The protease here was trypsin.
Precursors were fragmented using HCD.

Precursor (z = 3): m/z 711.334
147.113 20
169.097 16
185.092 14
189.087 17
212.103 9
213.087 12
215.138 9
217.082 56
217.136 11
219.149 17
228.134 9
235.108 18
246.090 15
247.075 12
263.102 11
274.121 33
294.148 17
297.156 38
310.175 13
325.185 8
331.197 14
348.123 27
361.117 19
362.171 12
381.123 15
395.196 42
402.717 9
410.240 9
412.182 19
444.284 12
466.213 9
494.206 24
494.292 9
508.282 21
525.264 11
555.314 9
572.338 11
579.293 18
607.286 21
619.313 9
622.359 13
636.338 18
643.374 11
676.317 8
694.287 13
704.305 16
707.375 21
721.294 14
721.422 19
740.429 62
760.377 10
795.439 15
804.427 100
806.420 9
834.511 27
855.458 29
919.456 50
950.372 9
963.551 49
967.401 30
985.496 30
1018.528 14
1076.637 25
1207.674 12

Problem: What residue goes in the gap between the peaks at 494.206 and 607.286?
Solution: For a gap of 113.080, the match is leucine or isoleucine (L/I), with residue mass 113.084.

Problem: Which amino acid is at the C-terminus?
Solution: Lysine, i.e. K.

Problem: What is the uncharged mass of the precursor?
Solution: The calculation (m/z − 1.00728) × 3 returns 2130.980 Da.

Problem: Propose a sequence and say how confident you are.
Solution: LC[+57.0215]YGLNMDFVDPAQITM[+15.9949]K (0.99)

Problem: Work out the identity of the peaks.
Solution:
804.427 y7
740.429 y7-CH4SO
919.456 y8
395.196 y3
297.156 PAQ internal
274.121 b2
967.401 b8
855.458 y8-CH4SO
494.206 b4
508.282 y4
707.375 y6
607.286 b5
147.113 y1
361.117 NMD internal
412.182 DPAQ internal
579.293 a5
636.338 y5
294.148 y2
704.305 b6-NH3
381.123 C[+57.0215]YG internal
1018.528 y9
331.197 y3-CH4SO
444.284 y4-CH4SO
362.171 DFV internal
643.374 y6-CH4SO
572.338 y5-CH4SO
402.717 y7^2
410.240 PAQI internal
619.313 y5-NH3
466.213 a4
950.372 b8-NH3